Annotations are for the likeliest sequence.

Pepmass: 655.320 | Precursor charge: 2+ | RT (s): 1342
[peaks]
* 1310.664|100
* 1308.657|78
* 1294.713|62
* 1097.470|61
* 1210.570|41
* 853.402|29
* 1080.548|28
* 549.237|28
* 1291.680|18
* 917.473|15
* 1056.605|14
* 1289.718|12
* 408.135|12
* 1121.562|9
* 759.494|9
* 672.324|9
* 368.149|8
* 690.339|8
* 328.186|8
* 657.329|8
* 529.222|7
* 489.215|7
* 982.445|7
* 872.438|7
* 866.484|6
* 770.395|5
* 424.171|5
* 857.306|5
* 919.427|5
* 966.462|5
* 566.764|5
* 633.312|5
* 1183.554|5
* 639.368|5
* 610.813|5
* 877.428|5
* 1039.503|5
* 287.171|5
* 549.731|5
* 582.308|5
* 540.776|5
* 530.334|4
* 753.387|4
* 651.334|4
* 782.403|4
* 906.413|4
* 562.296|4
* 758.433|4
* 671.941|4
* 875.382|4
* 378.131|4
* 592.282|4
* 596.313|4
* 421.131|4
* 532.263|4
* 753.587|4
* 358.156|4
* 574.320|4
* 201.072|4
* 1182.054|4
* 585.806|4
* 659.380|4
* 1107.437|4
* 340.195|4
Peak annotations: 690.339 y5; 853.402 y6 +Y; 982.445 y7 +E; 1097.470 y8 +D; 549.237 y8++; 328.186 b3 +VLD; 672.324 y5-H2O
Peptide: VLDEYEEEKR [near certain, 99%]
Chemical formula: C56H88N14O22
Matched intensity: 20%
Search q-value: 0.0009
Protein: Nesprin-2 (SYNE2, Q8WXH0)
Order not fixed by the main ion series: V1-L2, E6-R10

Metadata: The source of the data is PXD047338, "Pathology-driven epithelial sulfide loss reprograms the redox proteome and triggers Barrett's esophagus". The sample material stems from Homo sapiens. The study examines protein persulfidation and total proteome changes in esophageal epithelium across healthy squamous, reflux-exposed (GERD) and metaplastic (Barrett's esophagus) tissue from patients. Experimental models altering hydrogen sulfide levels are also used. Recorded for this sample: material: esophageal biopsy. Proteins were subjected to digestion with trypsin. Data were collected on timsTOF Pro 2.